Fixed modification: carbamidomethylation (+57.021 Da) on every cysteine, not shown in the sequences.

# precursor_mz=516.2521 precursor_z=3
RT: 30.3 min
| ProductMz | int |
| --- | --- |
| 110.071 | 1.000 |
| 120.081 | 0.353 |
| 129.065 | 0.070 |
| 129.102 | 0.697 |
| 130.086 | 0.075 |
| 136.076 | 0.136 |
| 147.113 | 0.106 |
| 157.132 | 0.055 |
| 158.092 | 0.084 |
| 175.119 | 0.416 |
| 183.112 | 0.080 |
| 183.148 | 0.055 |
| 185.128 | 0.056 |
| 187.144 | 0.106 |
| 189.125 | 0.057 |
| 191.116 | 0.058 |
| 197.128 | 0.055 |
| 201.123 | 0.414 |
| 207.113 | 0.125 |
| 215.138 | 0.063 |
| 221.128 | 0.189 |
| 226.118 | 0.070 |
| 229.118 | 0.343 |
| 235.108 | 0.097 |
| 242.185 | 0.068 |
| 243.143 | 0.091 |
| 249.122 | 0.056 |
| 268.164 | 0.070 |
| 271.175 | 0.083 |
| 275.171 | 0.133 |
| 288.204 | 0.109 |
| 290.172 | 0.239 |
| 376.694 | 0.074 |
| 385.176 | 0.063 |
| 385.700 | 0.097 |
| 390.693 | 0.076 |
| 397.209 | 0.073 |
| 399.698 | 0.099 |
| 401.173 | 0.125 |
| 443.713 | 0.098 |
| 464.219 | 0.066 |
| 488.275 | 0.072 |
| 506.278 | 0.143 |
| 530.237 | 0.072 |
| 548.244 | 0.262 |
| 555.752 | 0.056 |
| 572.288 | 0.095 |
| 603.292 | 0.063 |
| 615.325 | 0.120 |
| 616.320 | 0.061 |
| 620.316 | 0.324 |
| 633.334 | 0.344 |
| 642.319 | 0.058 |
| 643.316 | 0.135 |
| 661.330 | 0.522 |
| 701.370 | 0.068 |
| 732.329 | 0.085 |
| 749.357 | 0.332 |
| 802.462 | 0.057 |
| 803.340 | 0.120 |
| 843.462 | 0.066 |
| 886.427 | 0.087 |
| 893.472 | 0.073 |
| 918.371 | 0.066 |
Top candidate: ERDFLHENSMLR (confidence 99%)
Molecular formula: C65H103N21O21S; Monoisotopic mass: 1545.7358 Da; Mass error: -0.9 ppm; Bonds covered: 8 of 11; Measured neutral mass: 1545.734 Da; Stretches of unproven order: E1-D3, S9-M10
Fragment assignments:
110.071 → imm H
661.330 → b5
175.119 → y1
120.081 → imm F
633.334 → a5
749.357 → y6
620.316 → y5
548.244 → b4
506.278 → y4
643.316 → b5-H2O
401.173 → b3
288.204 → y2
399.698 → b6++
443.713 → y7++
886.427 → y7
732.329 → y6-NH3
158.092 → y1-NH3
271.175 → y2-NH3
390.693 → b6-H2O++
530.237 → b4-H2O
464.219 → b7++
603.292 → y5-NH3
555.752 → b9-H2O++

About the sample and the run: The sample: run type: standard. The technique used to fragment the peptides was HCD. Source: synthetic peptides.